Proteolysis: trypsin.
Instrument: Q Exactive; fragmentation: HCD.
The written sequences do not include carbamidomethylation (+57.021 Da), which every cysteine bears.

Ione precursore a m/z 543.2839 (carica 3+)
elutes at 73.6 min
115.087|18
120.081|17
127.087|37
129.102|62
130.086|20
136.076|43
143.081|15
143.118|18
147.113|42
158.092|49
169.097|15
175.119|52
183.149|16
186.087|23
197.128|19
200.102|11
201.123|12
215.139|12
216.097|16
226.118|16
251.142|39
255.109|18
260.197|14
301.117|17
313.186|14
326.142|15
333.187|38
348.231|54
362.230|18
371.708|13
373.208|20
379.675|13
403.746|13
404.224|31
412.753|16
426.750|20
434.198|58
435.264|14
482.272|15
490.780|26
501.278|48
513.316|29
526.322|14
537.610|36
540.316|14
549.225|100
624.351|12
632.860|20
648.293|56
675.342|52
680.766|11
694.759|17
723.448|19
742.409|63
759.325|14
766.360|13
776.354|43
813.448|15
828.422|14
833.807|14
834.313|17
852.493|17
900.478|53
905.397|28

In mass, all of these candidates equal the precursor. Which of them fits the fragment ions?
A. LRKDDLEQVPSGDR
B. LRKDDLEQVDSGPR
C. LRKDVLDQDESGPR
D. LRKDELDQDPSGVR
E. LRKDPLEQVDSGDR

E. Matched ions (b and y): 3 for A, 2 for B, 2 for C, 2 for D and 13 for E.

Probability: 99%
Fragment ions:
549.225 y5
434.198 y4
648.293 y6
175.119 y1
158.092 y1-NH3
776.354 y7
127.087 b2-NH3++
537.610 p-NH3+++
513.316 b4
905.397 y8
490.780 b8++
426.750 b7++
723.448 b6
362.230 b6++
852.493 b7
482.272 b8-NH3++
759.325 y7-NH3
540.316 b9++
379.675 y7-H2O++